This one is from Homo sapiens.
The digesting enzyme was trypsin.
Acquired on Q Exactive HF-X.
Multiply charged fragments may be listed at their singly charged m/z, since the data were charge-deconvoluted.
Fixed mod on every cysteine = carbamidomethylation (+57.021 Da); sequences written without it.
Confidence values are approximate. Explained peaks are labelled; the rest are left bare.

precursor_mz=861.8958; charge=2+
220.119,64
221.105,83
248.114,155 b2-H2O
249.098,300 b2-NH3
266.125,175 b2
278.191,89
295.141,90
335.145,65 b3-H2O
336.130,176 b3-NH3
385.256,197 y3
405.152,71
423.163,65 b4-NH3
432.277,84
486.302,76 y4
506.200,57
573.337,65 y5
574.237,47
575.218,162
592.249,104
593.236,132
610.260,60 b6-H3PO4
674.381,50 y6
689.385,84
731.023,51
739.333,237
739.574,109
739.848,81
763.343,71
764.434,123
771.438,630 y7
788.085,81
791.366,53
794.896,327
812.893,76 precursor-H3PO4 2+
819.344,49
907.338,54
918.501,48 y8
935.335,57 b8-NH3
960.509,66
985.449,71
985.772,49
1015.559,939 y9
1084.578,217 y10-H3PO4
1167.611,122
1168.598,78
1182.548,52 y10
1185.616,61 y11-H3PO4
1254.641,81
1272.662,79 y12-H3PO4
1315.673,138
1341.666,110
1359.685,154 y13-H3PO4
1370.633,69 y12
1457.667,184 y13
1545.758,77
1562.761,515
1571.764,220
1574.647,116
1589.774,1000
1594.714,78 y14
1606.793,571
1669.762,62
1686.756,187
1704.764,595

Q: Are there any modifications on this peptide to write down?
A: Yes, the peptide is modified: phosphorylation on S6.

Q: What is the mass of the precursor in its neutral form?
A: A neutral mass of 1721.777 Da follows from (m/z − 1.00728) × 2.

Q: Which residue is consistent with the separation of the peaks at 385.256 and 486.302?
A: Gap: 101.046 | Match: threonine (T) | Residue mass: 101.048

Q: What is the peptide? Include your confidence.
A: QHSSTS(ph)PFPTSTPLR (firm)